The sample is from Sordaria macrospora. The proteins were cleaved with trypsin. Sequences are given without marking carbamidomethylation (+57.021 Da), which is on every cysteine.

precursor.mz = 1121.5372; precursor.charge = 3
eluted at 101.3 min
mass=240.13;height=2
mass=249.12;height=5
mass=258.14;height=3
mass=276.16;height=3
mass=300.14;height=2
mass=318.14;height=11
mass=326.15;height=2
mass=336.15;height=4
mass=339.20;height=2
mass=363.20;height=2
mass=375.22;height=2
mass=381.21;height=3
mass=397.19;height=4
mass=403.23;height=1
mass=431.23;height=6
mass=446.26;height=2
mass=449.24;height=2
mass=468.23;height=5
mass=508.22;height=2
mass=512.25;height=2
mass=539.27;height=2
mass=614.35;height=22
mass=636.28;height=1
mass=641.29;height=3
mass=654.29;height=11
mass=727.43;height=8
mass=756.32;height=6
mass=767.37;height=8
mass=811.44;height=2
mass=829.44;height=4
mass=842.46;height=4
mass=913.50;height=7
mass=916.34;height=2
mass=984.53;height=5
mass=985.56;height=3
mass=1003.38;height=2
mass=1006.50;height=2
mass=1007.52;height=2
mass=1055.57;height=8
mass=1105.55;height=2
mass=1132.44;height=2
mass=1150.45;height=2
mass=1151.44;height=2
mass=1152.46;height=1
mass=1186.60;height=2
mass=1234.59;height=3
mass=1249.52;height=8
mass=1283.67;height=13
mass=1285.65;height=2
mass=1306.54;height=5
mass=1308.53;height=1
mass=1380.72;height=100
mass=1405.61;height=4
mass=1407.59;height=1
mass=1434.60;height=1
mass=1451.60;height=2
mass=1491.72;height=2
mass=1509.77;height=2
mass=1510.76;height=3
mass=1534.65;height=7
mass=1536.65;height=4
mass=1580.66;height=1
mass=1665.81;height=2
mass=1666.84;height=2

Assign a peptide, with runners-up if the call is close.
{"TFSLPPSVMEDCSFVGVEPPMAAADIPAAVEK": 0.99}

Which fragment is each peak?
249.12 -> b2; 258.14 -> y2-H2O; 276.16 -> y2; 300.14 -> int. PMA; 318.14 -> b3-H2O; 326.15 -> int. PPM; 336.15 -> b3; 339.20 -> int. PAAV; 375.22 -> y3; 381.21 -> int. PPSV; 397.19 -> int. PPMA; 403.23 -> int. FVGV; 431.23 -> b4-H2O; 446.26 -> y4; 449.24 -> b4; 512.25 -> int. PPSVM; 539.27 -> int. PPMAAA; 614.35 -> y6; 641.29 -> int. PPSVME; 727.43 -> y7; 811.44 -> b8-H2O; 829.44 -> b8; 842.46 -> y8; 913.50 -> y9; 984.53 -> y10; 1055.57 -> y11; 1186.60 -> y12; 1283.67 -> y13; 1380.72 -> y14; 1509.77 -> y15; 1510.76 -> y15+i; 1580.66 -> b14-H2O

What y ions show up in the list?
y2, y3, y4, y6, y7, y8, y9, y10, y11, y12, y13, y14 and y15.